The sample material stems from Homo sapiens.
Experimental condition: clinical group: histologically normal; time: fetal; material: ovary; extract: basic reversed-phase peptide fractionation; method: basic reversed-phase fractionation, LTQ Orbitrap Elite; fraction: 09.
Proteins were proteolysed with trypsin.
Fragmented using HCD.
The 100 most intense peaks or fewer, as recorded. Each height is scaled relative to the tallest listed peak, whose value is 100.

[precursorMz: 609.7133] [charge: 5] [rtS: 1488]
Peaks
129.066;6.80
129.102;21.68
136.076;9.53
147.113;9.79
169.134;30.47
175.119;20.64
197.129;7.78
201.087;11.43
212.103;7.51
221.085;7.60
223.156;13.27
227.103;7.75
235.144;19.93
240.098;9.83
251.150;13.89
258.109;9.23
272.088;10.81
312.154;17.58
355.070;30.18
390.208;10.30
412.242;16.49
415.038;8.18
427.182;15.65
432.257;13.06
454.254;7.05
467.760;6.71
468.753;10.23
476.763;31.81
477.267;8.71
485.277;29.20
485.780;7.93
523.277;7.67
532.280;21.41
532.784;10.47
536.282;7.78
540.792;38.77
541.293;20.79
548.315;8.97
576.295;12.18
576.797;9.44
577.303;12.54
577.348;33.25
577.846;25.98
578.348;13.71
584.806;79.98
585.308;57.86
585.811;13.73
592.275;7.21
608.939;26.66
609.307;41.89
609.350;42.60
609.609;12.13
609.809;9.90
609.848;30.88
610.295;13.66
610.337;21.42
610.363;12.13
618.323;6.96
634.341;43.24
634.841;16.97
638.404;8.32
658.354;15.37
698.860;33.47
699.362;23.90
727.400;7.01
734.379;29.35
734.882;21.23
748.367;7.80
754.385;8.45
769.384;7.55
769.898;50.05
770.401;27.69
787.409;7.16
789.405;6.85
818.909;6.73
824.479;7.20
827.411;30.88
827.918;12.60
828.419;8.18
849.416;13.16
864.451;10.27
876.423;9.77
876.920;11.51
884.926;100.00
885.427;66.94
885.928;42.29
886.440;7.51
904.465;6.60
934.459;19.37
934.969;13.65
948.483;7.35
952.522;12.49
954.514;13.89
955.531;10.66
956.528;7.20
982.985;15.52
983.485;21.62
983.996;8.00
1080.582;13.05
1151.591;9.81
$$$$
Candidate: KGKPNIGQEQPVDDAAEVPQREPEKER, 0.99
PTMs: none | Calculated monoisotopic mass: 3043.5323 Da | Precursor mass error: -0.7 ppm | Source protein: Protein OS-9 (OS9, Q13438)
Labelled peaks:
- 169.134: internal PV-CO
- 175.119: y1
- 197.129: internal PV
- 201.087: internal AE
- 212.103: internal PN
- 227.103: internal EP
- 240.098: internal QE-H2O
- 258.109: internal QE
- 312.154: internal PVD
- 390.208: y9+++
- 412.242: b8++
- 427.182: internal PVDD
- 432.257: y3
- 467.760: b9-H2O++
- 476.763: b9++
- 477.267: b9++ iso1
- 532.280: b10-NH3++
- 532.784: b10-NH3++ iso1
- 536.282: y8++
- 540.792: b10++
- 541.293: b10++ iso1
- 576.295: y9-NH3++
- 576.797: y9-NH3++ iso1
- 577.303: y9-NH3++ iso2
- 584.806: y9++
- 585.308: y9++ iso1
- 585.811: y9++ iso2
- 634.341: y10++
- 634.841: y10++ iso1
- 638.404: b6
- 658.354: y5
- 698.860: y11++
- 699.362: y11++ iso1
- 734.379: y12++
- 734.882: y12++ iso1
- 769.384: y6-H2O
- 769.898: y13++
- 770.401: y13++ iso1
- 789.405: b15++
- 818.909: y14-NH3++
- 827.411: y14++
- 827.918: y14++ iso1
- 828.419: y14++ iso2
- 876.423: y15-NH3++
- 876.920: y15-NH3++ iso1
- 884.926: y15++
- 885.427: y15++ iso1
- 885.928: y15++ iso2
- 934.459: y16++
- 934.969: y16++ iso1
- 952.522: b9
- 982.985: y17++
- 983.485: y17++ iso1
- 1080.582: b10
- 1151.591: y9-NH3